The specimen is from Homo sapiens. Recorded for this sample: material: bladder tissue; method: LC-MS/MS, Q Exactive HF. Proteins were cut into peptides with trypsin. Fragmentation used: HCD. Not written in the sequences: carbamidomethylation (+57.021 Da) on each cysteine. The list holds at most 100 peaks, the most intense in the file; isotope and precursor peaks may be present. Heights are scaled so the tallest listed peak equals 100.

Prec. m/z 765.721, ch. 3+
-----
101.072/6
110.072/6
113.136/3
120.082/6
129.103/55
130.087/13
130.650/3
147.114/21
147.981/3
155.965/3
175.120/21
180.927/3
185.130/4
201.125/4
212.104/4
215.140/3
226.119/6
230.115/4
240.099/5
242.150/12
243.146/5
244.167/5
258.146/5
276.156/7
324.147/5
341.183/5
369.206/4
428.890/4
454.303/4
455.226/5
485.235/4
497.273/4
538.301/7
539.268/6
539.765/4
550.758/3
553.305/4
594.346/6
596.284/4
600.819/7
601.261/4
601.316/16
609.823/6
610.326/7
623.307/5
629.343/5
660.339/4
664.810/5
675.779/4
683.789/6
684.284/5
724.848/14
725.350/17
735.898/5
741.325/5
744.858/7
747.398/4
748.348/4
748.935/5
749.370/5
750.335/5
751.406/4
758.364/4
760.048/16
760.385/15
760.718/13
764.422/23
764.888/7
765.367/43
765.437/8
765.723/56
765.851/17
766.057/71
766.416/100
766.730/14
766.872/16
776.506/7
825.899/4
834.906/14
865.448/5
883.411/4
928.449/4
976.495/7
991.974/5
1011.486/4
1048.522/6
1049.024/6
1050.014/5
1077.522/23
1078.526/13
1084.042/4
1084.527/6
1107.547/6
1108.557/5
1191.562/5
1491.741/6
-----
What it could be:
1) KALQWHPDKNPDNKEFAEK - confident, 99%
Modifications: none
Chemical formula: C103H155N29O31
Bonds covered: 12 of 18
Organism: Homo sapiens
Precursor neutral mass: 2294.141 Da
Order not fixed by the main ion series: Q4-W5, H6-D8, P11-D12, E15-A17
Fragment matches: Imm-Q 101.072, Imm-H 110.072, Imm-F 120.082, y1-18 129.103, y1-17 130.087, y1 147.114, y2-18 258.146, y2 276.156, internal PDK 341.183, internal PDKN 455.226, y9^2 539.268, y9^2 iso1 539.765, y10^2 596.284, b10-18^2 600.819, b10-17^2 601.316, b10^2 609.823, b5-17 610.326, y5 623.307, y11^2 660.339, b6-17 747.398, y6 751.406, precursor-17^3 760.048, precursor-17^3 iso1 760.385, precursor-17^3 iso2 760.718, precursor^3 765.723, precursor^3 iso1 766.057, y14-18^2 825.899, y14^2 834.906, y7 865.448, b8 976.495, y16^2 991.974, y17^2 1048.522, y17^2 iso1 1049.024, y9 1077.522, y9 iso1 1078.526, y18^2 1084.042, y10 1191.562